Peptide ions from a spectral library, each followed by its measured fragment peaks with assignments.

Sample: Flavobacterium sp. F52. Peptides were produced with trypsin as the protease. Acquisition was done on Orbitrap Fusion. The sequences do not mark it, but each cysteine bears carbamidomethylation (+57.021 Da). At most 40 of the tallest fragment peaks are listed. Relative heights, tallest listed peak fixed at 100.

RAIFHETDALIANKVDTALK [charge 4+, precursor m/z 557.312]
	288.122 / 7
	299.684 / 7
	313.183 / 14 b5(2+)
	323.169 / 6
	377.703 / 17 b6(2+)
	408.209 / 8
	419.721 / 7
	428.227 / 14 b7(2+)
	432.281 / 9 y4
	460.303 / 23 a4
	477.232 / 10 b8-NH3(2+)
	485.740 / 71 b8(2+)
	488.296 / 58 b4
	507.259 / 16
	508.723 / 7
	521.257 / 100 b9(2+)
	547.308 / 20 y5
	554.794 / 9
	563.804 / 17
	564.297 / 13
	568.793 / 6 b10-H2O(2+)
	569.294 / 12 b10-NH3(2+)
	577.797 / 48 b10(2+)
	625.357 / 27 b5
	629.314 / 7
	634.328 / 7
	634.844 / 13
	643.379 / 7
	646.374 / 28 y6
	668.351 / 8
	669.865 / 10 b12(2+)
	727.385 / 7
	765.387 / 11
	774.472 / 8 y7
	859.498 / 9
	860.490 / 14
	861.507 / 7
	888.510 / 9 y8
	959.551 / 12 y9
	1041.501 / 7 b9
ID confidence: very high

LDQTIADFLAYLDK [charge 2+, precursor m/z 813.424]
	244.093 / 7 internal DQ
	262.142 / 5 y2
	327.131 / 7 internal DQT-H2O
	345.141 / 6 internal DQT
	357.176 / 25 b3
	375.224 / 16 y3
	413.203 / 8
	414.196 / 8
	423.186 / 5
	430.229 / 5 a4
	440.212 / 43 b4-H2O
	458.222 / 50 b4
	512.234 / 8
	518.257 / 6
	525.300 / 8
	529.260 / 7
	538.284 / 35 y4
	543.312 / 15 a5
	553.297 / 34 b5-H2O
	571.304 / 20 b5
	609.323 / 34 y5
	642.344 / 6 b6
	681.320 / 5
	682.354 / 7
	690.361 / 31 y12-H2O(2+)
	699.371 / 11 y12(2+)
	701.452 / 6
	722.406 / 22 y6
	739.363 / 6 b7-H2O
	747.867 / 6 y13-H2O(2+)
	748.876 / 8
	796.401 / 6
	804.415 / 14 p-H2O(2+)
	804.918 / 16 p-NH3(2+)
	869.474 / 14 y7
	984.500 / 38 y8
	1055.537 / 100 y9
	1096.666 / 7
	1168.624 / 25 y10
	1269.668 / 9 y11
ID confidence: very high